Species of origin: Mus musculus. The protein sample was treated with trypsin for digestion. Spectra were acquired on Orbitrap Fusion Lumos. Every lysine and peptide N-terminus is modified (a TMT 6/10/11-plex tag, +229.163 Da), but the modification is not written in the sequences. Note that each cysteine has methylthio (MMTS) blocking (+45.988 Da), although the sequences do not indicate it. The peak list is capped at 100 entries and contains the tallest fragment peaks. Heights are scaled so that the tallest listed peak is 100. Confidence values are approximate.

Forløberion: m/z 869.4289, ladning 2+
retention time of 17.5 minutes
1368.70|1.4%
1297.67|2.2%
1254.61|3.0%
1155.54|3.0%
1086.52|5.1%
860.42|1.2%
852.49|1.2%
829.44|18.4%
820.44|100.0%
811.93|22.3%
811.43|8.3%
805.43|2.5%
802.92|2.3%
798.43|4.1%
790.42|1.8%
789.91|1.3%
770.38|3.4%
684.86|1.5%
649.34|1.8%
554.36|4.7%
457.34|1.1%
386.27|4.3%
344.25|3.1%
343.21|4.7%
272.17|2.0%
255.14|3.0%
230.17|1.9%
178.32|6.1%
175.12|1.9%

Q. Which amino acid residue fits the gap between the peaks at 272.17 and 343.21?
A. A residue mass of 71.04, that of alanine (A), matches the observed gap of 71.04.

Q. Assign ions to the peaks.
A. y1 at 175.12, y2 at 272.17, y3 at 343.21, y7 at 770.38, y11 at 1086.52, b1 at 386.27, y2-NH3 at 255.14, y12-H3PO4 at 1155.54, y13-H3PO4 at 1254.61, b3-H3PO4 at 554.36, b11-H3PO4 at 1297.67, b11-H3PO4²⁺ at 649.34, b12-H3PO4 at 1368.70, b12-H3PO4²⁺ at 684.86, a2 at 457.34, parent-H3PO4²⁺ at 820.44, parent-H2O²⁺ at 860.42, tag ion at 230.17

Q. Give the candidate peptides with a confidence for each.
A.
1) RVS(+79.97)GSATPNSEAPR: 0.95

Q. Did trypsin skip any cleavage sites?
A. Yes, 1: after R1.

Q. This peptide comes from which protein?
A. ATP-dependent RNA helicase DDX51 (Ddx51, Q6P9R1), residues 75 to 88.

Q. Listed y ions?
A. y1, y2, y3, y7 and y11.